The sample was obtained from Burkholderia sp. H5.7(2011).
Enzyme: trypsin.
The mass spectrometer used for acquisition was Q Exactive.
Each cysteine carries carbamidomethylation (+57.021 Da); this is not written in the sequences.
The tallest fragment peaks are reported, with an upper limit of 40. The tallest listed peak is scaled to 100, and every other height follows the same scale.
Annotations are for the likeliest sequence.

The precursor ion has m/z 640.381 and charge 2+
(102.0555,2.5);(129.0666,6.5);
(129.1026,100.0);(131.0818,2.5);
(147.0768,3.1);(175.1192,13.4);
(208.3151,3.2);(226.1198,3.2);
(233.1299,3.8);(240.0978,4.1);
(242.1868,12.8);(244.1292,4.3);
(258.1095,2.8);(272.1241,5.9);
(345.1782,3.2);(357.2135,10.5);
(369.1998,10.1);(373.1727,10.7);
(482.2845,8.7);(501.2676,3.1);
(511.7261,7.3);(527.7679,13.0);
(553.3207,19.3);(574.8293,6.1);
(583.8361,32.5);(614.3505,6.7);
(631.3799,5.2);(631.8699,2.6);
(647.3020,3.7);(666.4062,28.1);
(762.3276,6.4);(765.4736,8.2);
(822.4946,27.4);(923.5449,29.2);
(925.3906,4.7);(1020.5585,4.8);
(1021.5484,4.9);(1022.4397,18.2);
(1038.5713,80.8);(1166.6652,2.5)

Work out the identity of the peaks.
175.1192 y1; 369.1998 y3; 482.2845 y4; 553.3207 y5; 666.4062 y6; 765.4736 y7; 822.4946 y8; 923.5449 y9; 1038.5713 y10; 1166.6652 y11; 583.8361 y11^2+; 242.1868 b2; 357.2135 b3; 614.3505 b6; 1020.5585 y10-H2O; 1021.5484 y10-NH3; 574.8293 y11-H2O^2+; 631.8699 precursor-NH3^2+; 244.1292 KD internal; 345.1782 KDT internal; 373.1727 DTGV internal

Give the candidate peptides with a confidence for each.
IKDTGVIALGHR (confident)

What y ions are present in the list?
y1, y3, y4, y5, y6, y7, y8, y9, y10 and y11.

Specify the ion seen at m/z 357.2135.
Assignment for m/z 357.2135: b3, i.e. the first 3 residues (IKD), charge 1+.